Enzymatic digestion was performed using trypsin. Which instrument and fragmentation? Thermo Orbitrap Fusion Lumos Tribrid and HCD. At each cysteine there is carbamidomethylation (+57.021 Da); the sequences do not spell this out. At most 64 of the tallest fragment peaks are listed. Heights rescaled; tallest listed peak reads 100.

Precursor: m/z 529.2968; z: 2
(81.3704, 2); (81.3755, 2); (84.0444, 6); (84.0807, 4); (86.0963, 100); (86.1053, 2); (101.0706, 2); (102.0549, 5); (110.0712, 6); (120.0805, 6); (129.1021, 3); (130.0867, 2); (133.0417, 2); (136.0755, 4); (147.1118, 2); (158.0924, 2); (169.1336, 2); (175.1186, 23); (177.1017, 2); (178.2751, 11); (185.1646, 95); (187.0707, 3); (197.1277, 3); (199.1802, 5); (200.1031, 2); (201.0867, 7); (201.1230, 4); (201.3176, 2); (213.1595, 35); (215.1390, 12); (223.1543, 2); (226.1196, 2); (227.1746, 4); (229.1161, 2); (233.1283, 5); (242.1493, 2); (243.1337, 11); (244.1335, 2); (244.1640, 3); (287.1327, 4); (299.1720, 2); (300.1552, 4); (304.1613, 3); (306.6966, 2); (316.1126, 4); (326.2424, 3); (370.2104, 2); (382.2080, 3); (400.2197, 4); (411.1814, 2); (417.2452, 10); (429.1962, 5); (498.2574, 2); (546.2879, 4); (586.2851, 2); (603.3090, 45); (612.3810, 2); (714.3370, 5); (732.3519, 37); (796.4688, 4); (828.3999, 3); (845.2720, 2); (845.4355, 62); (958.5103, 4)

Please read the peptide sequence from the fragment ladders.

The precursor at m/z 529.2968, charge 2+, has a neutral mass of 1056.579 Da.

y ions read from the C-terminal end; the starting point is water plus a proton (19.018):
y1 175.1186: +156.1008 = R
y2 304.1613: +129.0427 = E
y3 417.2452: +113.0839 = L/I
y4 546.2879: +129.0427 = E
y5 603.3090: +57.0211 = G
y6 732.3519: +129.0429 = E
y7 845.4355: +113.0836 = L/I
y8 958.5103: +113.0748 = L/I
Final y -> MH+: 99.08 = V

b-ion ladder, read starting at the N-terminus, from a single proton (1.007):
b2 213.1595: +212.1522 = perhaps L/I + V (order unknown)
b3 326.2424: +113.0829 = L/I

The peptide in the match is VILEGELER, at 1056.582 Da by calculation. The steps do not tell L from I, so the letters chosen there are not shown by the ladders.

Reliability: very strong
What each peak is:
86.0963: L/I immonium
185.1646: a2
845.4355: y7
603.3090: y5
732.3519: y6
213.1595: b2
175.1186: y1
215.1390: int. LE-CO
243.1337: int. LE
417.2452: y3
84.0444: E-H2O immonium
102.0549: E immonium
199.1802: int. IL-CO
714.3370: y6-H2O
429.1962: int. LEGE
958.5103: y8
227.1746: int. IL
400.2197: y3-NH3
300.1552: int. LEG
546.2879: y4
316.1126: int. EGE
287.1327: y2-NH3
187.0707: int. EG
304.1613: y2
326.2424: b3
586.2851: y5-NH3
158.0924: y1-NH3